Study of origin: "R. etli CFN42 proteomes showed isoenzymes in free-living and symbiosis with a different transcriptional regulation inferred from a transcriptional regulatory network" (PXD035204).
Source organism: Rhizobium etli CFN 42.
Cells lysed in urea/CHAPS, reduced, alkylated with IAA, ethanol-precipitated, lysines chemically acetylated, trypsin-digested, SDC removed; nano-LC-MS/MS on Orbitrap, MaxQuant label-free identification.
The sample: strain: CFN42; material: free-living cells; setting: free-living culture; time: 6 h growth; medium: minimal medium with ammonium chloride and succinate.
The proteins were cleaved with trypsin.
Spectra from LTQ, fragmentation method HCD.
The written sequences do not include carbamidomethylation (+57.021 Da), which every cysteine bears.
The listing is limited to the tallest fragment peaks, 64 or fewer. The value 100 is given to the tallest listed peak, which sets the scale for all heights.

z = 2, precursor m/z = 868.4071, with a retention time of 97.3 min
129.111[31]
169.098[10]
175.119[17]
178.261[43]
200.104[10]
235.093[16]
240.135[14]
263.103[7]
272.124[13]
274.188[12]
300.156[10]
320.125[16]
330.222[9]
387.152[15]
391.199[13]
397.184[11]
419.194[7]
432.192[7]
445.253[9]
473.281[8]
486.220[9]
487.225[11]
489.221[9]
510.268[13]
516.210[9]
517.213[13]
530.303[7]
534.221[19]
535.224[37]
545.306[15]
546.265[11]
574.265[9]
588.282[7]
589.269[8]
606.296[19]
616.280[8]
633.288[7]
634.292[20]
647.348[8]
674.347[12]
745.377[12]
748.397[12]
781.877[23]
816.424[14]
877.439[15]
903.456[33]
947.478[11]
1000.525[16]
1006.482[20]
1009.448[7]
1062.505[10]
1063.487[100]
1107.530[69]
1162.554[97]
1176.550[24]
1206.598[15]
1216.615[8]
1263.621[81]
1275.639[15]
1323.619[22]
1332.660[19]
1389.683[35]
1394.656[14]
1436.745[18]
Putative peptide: AAGM(ox)GGIVCSAAEAAEVR, 99%
Mods: oxidation on M4
Formula: C69H118N22O26S2
Monoisotopic mass: 1734.8029 Da
Precursor error: -1.9 ppm
Matched intensity: 36%
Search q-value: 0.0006
From protein: Orotidine 5'-phosphate decarboxylase (pyrF, Q2KDF0)
Protein positions: 145-162
Observed mass: 1734.800 Da
What each peak is:
175.119,y1
274.188,y2
545.306,y5
674.347,y6
816.424,y8
903.456,y9
1063.487,y10
1162.554,y11
1275.639,y12
1332.660,y13
1389.683,y14
200.104,b3
574.265,b7
397.184,b6-CH4SO
510.268,b7-CH4SO
272.124,int. AAE
300.156,int. AEV